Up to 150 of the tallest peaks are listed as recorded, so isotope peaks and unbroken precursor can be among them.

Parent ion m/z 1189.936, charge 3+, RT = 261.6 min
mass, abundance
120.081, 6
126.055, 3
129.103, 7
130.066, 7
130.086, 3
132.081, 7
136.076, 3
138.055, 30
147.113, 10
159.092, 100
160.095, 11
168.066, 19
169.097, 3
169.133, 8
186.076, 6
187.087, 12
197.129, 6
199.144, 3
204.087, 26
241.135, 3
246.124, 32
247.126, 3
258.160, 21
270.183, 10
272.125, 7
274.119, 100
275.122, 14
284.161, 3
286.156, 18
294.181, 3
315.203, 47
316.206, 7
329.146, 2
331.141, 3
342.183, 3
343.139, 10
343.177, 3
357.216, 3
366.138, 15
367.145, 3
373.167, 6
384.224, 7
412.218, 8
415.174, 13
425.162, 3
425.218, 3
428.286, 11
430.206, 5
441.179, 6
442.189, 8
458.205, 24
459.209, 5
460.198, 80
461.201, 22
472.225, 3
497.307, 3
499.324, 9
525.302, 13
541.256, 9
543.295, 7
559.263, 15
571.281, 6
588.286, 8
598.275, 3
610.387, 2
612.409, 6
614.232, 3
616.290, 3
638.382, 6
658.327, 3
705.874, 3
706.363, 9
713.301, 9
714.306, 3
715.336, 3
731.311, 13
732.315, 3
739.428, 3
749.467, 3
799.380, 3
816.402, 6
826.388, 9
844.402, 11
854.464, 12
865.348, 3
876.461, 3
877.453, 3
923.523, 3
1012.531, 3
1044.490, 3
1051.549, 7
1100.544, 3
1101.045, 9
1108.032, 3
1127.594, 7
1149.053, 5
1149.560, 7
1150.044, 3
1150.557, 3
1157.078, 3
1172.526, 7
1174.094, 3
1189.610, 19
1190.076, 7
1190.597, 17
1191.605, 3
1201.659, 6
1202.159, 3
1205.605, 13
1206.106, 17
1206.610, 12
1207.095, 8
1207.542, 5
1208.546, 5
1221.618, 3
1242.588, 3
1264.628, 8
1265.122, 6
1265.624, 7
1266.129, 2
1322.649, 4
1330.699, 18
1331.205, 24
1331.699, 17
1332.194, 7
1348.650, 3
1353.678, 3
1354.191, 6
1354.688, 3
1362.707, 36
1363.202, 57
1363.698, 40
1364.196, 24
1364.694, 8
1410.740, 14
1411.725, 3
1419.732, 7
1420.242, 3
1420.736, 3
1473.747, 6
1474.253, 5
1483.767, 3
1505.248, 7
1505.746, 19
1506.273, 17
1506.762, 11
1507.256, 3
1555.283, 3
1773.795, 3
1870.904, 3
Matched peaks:
y1-18: 129.103
y1-17: 130.086
y1: 147.113
imm W: 159.092
imm W isotope: 160.095
int(PA): 169.097
int(PV-28): 169.133
int(PV): 197.129
a2: 246.124
a2 isotope: 247.126
int(WV-28): 258.160
int(VGD): 272.125
b2: 274.119
b2 isotope: 275.122
int(PVS): 284.161
int(WV): 286.156
y3: 315.203
y3 isotope: 316.206
int(WVG): 343.177
int(WW): 373.167
int(PVSGA): 412.218
y4: 428.286
b3-18: 442.189
int(WVGD): 458.205
int(WVGD) isotope: 459.209
b3: 460.198
b3 isotope: 461.201
y5: 499.324
int(PVSGAL): 525.302
b4-18: 541.256
b4: 559.263
b5-18: 598.275
y6: 612.409
b5: 616.290
b6-18: 713.301
b6-18 isotope: 714.306
b6: 731.311
b6 isotope: 732.315
y7: 749.467
a7: 816.402
b7-18: 826.388
b7: 844.402
y19^2+: 1100.544
y20^2+: 1157.078
y23^2+: 1264.628
y23^2+ isotope: 1265.122
y23^2+ 2nd isotope: 1265.624
y23^2+ 3rd isotope: 1266.129
y25-64^2+: 1330.699
y25-64^2+ isotope: 1331.205
y25-64^2+ 2nd isotope: 1331.699
y25-64^2+ 3rd isotope: 1332.194
y25-18^2+: 1353.678
y25-17^2+: 1354.191
y25-17^2+ isotope: 1354.688
y25^2+: 1362.707
y25^2+ isotope: 1363.202
y25^2+ 2nd isotope: 1363.698
y25^2+ 3rd isotope: 1364.196
y26-17^2+: 1410.740
y28^2+: 1505.248
y28^2+ isotope: 1505.746
y16: 1870.904
Peptide call: SWWVGDIPVSGALLTDWSDDTM[Oxidation]KELHLAIPAK, 0.90
Mods: oxidation on M22
Chemical formula: C163H247N39O49S
Theoretical neutral mass: 3566.7756 Da
From protein: Izumo sperm-egg fusion protein 4 (IZUMO4, Q1ZYL8)
Location: 40-71
Organism: Homo sapiens
Stretches of unproven order: S1-W2, P8-V9, S10-A12, L14-D16, W17-L25, P30-A31

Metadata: The sample was sourced from Homo sapiens. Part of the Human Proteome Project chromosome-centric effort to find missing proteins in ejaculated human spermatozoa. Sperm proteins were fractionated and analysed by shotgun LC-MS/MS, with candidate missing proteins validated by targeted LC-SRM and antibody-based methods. Sample conditions: material: ejaculated spermatozoa. The enzyme used for digestion was trypsin. Ion dissociation was performed by HCD.